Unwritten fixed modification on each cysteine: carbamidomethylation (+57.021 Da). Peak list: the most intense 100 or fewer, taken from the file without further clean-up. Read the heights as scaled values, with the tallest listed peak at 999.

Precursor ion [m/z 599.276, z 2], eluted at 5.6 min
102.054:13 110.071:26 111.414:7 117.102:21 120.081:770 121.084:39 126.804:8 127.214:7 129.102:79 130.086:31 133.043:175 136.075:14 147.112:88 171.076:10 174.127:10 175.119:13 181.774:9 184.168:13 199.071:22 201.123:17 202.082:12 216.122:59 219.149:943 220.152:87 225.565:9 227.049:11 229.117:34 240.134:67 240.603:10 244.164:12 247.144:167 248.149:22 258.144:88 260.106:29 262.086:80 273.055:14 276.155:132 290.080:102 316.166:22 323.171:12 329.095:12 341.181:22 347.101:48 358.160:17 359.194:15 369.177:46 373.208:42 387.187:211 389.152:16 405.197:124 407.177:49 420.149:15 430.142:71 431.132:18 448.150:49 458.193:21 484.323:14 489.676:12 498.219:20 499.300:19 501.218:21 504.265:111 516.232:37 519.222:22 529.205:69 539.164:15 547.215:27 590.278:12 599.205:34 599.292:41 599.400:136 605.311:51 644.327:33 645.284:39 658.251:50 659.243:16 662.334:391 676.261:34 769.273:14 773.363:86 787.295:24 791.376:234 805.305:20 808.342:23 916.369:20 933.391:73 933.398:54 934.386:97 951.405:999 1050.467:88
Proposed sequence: FVCEGTVEEK (almost certain, 99%)
Elemental formula: C51H80N12O19S
Monoisotopic mass: 1196.5383 Da
Intensity explained: 79%
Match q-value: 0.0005
Measured neutral mass: 1196.537 Da
Assigned peaks:
| m/z | ion |
|---|---|
| 951.405 | y8+ |
| 219.149 | a2+ |
| 120.081 | F immonium |
| 662.334 | y6+ |
| 791.376 | y7+ |
| 387.187 | y3-H2O+ |
| 133.043 | C(cam) immonium |
| 247.144 | b2+ |
| 276.155 | y2+ |
| 405.197 | y3+ |
| 504.265 | y4+ |
| 290.080 | int. CE |
| 934.386 | y8-NH3+ |
| 258.144 | y2-H2O+ |
| 1050.467 | y9+ |
| 147.112 | y1+ |
| 220.152 | a2+ isotope |
| 773.363 | y7-H2O+ |
| 262.086 | int. CE-CO |
| 129.102 | y1-H2O+ |
| 933.398 | y8-H2O+ |
| 605.311 | y5+ |
| 448.150 | int. CEGT |
| 407.177 | b3+ |
| 347.101 | int. CEG |
| 121.084 | F immonium isotope |
| 229.117 | int. VE |
| 644.327 | y6-H2O+ |
| 130.086 | y1-NH3+ |
| 260.106 | int. VC |
| 248.149 | b2+ isotope |
| 201.123 | int. TV |
| 358.160 | int. VEE |
| 102.054 | E immonium |

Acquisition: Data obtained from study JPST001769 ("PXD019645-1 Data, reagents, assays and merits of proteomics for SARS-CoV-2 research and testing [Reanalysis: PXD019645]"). Cell line proteomes, likely fractionated for deep coverage and in part stable isotope labelled; LC-MS/MS on Orbitrap Fusion Lumos; reprocessed with MaxQuant. The digestion used trypsin. What were the spectra measured on? Orbitrap Fusion Lumos.